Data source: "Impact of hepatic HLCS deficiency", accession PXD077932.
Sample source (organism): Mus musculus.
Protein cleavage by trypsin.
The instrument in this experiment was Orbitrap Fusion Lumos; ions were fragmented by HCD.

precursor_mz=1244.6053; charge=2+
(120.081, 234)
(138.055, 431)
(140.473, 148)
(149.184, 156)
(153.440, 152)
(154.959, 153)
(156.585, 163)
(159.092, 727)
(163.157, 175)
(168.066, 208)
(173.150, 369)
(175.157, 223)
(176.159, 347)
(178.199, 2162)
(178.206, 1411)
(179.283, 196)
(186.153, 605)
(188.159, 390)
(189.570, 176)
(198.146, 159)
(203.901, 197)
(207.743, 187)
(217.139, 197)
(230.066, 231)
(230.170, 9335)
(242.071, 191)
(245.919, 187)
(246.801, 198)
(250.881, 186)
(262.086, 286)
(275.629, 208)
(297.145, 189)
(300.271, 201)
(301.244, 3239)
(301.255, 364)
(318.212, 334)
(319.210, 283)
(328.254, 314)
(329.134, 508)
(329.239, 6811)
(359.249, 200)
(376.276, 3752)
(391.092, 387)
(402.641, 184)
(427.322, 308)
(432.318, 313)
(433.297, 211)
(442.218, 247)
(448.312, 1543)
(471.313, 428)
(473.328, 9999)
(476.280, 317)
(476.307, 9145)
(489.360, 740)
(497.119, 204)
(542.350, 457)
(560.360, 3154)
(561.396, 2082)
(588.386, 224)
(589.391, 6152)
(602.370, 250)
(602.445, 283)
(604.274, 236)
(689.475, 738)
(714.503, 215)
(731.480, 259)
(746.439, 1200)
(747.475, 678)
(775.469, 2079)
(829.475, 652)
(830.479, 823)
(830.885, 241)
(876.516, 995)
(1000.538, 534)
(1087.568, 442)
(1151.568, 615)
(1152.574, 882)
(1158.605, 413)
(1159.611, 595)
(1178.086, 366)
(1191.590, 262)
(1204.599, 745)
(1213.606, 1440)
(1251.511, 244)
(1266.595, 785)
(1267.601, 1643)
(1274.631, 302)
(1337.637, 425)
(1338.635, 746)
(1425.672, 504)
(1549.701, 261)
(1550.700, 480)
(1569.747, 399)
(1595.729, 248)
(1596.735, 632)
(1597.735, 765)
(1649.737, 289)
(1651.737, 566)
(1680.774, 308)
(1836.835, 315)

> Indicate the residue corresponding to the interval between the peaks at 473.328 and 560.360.
The peaks are 87.032 apart, matching serine (S) with residue mass 87.032.

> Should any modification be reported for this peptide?
Yes, a TMT 6/10/11-plex tag on the N-terminus, carbamidomethylation on C6, oxidation on M13 and a TMT 6/10/11-plex tag on K17.

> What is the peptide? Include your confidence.
(tmt)-VFIWTC(cam)DDASGNM(ox)WSPK(tmt)
ID confidence: 99%

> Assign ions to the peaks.
y1: 376.276
y2: 473.328
y3: 560.360
y4: 746.439
b1: 329.239
b2: 476.307
b3: 589.391
b4: 775.469
b5: 876.516
b7: 1151.568
b8: 1266.595
b9: 1337.637
b12: 1595.729
y1-NH3: 359.249
y3-H2O: 542.350
y5-CH4SO: 829.475
y7-CH4SO: 1000.538
y8-CH4SO: 1087.568
y9-CH4SO: 1158.605
y9-H2O: 1204.599
y13-CH4SO: 1649.737
a1: 301.244
a2: 448.312
a3: 561.396
a4: 747.475
TC(cam) internal: 262.086
C(cam)DD internal: 391.092
imm F: 120.081
imm W: 159.092
whole tag: 230.170